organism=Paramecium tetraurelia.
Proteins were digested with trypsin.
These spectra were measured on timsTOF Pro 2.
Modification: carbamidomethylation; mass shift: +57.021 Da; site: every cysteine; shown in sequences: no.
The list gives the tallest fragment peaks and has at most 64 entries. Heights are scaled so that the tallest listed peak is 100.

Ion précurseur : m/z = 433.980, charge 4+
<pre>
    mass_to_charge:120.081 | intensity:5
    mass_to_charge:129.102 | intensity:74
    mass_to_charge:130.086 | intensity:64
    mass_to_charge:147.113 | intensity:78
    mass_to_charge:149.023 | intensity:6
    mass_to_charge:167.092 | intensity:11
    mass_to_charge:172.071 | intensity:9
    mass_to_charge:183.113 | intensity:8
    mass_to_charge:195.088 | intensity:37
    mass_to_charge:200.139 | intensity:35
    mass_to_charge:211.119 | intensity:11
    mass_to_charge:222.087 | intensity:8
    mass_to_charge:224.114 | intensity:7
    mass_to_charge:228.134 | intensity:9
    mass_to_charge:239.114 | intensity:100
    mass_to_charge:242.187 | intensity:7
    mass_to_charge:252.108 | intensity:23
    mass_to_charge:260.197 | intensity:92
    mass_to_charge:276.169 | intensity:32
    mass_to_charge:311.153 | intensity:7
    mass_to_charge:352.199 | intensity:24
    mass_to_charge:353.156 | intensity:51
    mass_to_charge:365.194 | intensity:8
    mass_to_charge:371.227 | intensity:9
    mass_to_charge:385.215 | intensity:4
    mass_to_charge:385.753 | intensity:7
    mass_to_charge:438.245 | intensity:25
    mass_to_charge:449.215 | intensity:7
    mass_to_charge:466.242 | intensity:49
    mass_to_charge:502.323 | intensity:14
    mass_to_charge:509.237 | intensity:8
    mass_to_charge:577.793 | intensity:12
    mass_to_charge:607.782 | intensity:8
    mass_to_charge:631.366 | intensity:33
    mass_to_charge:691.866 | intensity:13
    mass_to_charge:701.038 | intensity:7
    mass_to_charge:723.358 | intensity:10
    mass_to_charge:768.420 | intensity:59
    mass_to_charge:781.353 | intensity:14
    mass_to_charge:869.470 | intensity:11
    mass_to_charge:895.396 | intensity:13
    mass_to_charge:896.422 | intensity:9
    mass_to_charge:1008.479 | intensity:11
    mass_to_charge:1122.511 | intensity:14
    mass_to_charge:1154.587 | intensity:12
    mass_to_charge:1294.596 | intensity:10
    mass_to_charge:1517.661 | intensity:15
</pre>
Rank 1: ITHNINGNTHELEIK, 99%
PTMs: none | Formula: C74H121N23O25 | Matched intensity: 78% | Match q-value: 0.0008
Labelled peaks: 129.102 = y1-H2O | 130.086 = y1-NH3 | 147.113 = y1 | 172.071 = int. NG | 200.139 = int. NI-CO | 211.119 = int. TH-CO | 224.114 = int. HN-CO | 228.134 = int. NI | 239.114 = int. TH | 242.187 = y2-H2O | 252.108 = int. HN | 260.197 = y2 | 352.199 = b3 | 353.156 = int. THN | 365.194 = int. HNI | 371.227 = y3-H2O | 438.245 = a4 | 449.215 = b4-NH3 | 466.242 = b4 | 502.323 = y4 | 509.237 = int. HELE | 577.793 = y10^2 | 607.782 = b11-NH3^2 | 631.366 = y5 | 768.420 = y6 | 869.470 = y7 | 1154.587 = y10